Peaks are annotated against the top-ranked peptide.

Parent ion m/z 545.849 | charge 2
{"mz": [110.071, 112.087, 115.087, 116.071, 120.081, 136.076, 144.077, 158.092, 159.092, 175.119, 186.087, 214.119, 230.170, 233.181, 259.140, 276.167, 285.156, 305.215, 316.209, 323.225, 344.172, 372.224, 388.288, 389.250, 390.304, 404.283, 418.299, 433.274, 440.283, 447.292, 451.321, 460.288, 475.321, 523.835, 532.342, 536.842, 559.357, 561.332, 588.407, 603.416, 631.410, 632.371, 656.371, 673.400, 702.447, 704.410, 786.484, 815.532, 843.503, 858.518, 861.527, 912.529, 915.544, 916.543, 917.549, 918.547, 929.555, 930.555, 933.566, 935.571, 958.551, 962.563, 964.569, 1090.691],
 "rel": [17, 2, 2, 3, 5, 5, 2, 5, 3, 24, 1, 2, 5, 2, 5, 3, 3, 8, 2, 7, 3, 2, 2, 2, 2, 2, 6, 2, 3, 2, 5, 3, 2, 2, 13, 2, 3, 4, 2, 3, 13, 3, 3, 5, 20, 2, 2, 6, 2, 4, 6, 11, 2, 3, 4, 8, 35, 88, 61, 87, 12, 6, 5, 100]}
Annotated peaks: 112.087 is R-NH3 immonium; 158.092 is y1-NH3; 175.119 is y1; 259.140 is y2-NH3; 276.167 is y2; 305.215 is intact tag; 372.224 is y3-NH3; 389.250 is y3; 390.304 is a1; 418.299 is b1; 460.288 is y4; 532.342 is b2; 536.842 is parent-H2O^2+; 559.357 is y5; 603.416 is a3; 631.410 is b3; 656.371 is y6-NH3; 673.400 is y6; 702.447 is b4; 815.532 is b5; 1090.691 is parent
What it could be: {"[+304.2071]-LNVALTR": "90%", "[+304.2071]-LNVAITR": "5%"}
I/L variants: identical fragment masses.
Elemental formula: C42[13C]7H88N12[15N]2O13 | Calculated mass: 1089.6831 Da | Intensity explained: 35% | Backbone bonds with an ion: 6 of 6 | Measured neutral mass: 1089.683 Da | Stretches of unproven order: none

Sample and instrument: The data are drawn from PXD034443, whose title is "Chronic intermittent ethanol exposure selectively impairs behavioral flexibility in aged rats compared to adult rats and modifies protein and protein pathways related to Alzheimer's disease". Source species: Rattus norvegicus. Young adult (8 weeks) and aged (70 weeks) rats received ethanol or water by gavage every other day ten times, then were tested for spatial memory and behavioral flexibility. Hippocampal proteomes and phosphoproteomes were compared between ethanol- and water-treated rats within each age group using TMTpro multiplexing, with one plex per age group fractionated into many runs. Experimental condition: material: hippocampus; time: young adult (8 weeks old at start); tmt mix: ethanol gavage and water gavage rats; fraction: 13. The protease used was trypsin. Instrument: Q Exactive HF.